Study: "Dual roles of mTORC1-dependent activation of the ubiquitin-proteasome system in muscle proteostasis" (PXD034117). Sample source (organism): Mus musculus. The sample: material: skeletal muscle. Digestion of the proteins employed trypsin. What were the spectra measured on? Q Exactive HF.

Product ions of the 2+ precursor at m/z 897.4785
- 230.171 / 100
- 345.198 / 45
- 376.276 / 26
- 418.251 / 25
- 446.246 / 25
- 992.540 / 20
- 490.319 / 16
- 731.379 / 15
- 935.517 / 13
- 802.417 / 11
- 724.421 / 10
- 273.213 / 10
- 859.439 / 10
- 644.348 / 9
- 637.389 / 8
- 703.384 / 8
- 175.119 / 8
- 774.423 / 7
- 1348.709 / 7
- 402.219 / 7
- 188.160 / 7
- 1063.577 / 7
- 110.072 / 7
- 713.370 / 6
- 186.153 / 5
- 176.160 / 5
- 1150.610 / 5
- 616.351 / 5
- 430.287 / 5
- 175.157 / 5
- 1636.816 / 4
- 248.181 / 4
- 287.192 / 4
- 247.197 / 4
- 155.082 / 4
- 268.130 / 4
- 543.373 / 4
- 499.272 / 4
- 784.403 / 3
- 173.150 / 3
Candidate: [TMT6plex]-DTPTSAGPNSFNK[TMT6plex]
Confidence in the match: 99%
Mods: a TMT 6/10/11-plex tag on the N-terminus and a TMT 6/10/11-plex tag on K13 | Chemical formula: C72[13C]8H126N18[15N]2O26 | Monoisotopic mass: 1792.9361 Da | Precursor mass error: +3.5 ppm | Bond coverage: 10 of 12 | From protein: PEST proteolytic signal-containing nuclear protein (Pcnp, Q6P8I4) | Protein positions: 138-150 | Protein's organism: Mus musculus | Observed mass: 1792.942 Da | Residues whose order the peaks leave open: P3-T4, P8-N9
Fragment assignments:
- y1, 376.276
- y2, 490.319
- y3, 637.389
- y4, 724.421
- y6, 935.517
- y7, 992.540
- y8, 1063.577
- y9, 1150.610
- y11, 1348.709
- b1, 345.198
- b2, 446.246
- b4, 644.348
- b5, 731.379
- b6, 802.417
- b7, 859.439
- b5-H2O, 713.370
- b6-H2O, 784.403
- a2, 418.251
- a4, 616.351
- a5, 703.384
- a6, 774.423
- int. GP, 155.082
- cleaved tag, 230.171